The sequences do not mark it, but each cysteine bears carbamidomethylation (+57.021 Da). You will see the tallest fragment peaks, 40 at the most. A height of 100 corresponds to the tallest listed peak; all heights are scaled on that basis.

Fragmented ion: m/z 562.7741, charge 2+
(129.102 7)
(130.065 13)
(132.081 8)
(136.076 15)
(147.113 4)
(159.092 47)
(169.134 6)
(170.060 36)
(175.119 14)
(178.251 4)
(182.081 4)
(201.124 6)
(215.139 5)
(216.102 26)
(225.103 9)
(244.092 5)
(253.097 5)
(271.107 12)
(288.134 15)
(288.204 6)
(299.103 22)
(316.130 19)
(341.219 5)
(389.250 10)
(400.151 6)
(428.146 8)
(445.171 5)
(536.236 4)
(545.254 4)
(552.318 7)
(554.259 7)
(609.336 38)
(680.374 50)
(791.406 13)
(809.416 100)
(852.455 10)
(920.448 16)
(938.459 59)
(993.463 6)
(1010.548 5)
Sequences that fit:
  WEEAGYTLR (firm)
Chemical formula: C51H73N13O16
Calculated monoisotopic mass: 1123.5298 Da
Precursor mass error: +3.4 ppm
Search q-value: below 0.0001
Neutral mass: 1123.534 Da
Residues whose order the peaks leave open: none
What each peak is:
* 136.076 = Imm-Y
* 159.092 = Imm-W
* 175.119 = y1
* 215.139 = internal TL
* 288.134 = a2
* 288.204 = y2
* 316.130 = b2
* 389.250 = y3
* 445.171 = b3
* 552.318 = y4
* 554.259 = precursor-NH3^2+
* 609.336 = y5
* 680.374 = y6
* 791.406 = y7-H2O
* 809.416 = y7
* 920.448 = y8-H2O
* 938.459 = y8

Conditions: The sample was sourced from Moorella thermoacetica ATCC 39073. Conditions of this sample: strain: ATCC 39073. Enzymatic digestion was performed using trypsin. The spectra come from Orbitrap Fusion Lumos, and fragmentation was by HCD.